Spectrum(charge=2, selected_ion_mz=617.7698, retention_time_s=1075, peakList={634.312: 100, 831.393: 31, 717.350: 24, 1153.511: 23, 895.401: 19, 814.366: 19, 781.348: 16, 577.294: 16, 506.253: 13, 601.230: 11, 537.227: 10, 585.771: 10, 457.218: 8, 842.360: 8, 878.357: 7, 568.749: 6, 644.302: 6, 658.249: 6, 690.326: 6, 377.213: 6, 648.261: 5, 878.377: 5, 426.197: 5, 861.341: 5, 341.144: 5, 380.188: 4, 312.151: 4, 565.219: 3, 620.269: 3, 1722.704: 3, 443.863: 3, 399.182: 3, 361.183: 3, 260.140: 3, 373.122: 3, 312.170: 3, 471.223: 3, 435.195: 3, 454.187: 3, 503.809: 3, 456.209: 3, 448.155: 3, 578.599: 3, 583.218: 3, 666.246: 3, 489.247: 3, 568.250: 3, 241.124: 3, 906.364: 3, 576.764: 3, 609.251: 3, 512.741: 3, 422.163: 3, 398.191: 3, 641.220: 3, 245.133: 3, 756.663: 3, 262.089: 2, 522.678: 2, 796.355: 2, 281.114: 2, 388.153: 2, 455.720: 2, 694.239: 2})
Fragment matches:
  377.213 y3
  506.253 y4
  577.294 y5
  634.312 y6
  781.348 y7
  895.401 y8
  454.187 b4
  601.230 b5
  658.249 b6
  717.350 y7-64
  831.393 y8-64
  878.377 y8-17
  537.227 b5-64
  583.218 b5-18
  641.220 b6-17
  312.151 a3
  426.197 a4
  585.771 precursor-64^2
  609.251 precursor-17^2
Putative peptide: (pyro)-QEVNM(ox)GAETTR
Reliability: 0.99
Could also be: none found
Mods: cyclisation to pyroglutamate on the N-terminus and oxidation on M5; Elemental formula: C48H79N15O21S; Backbone bonds with an ion: 6 of 10; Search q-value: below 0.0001; Order not fixed by the main ion series: Q1-V3, T9-R11

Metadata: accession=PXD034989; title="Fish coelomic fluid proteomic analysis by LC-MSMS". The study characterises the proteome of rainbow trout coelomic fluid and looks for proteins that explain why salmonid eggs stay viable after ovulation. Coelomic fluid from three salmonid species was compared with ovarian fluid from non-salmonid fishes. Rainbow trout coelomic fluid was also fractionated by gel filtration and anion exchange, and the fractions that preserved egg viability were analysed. The proteins had been digested by trypsin. Instrument = timsTOF Pro.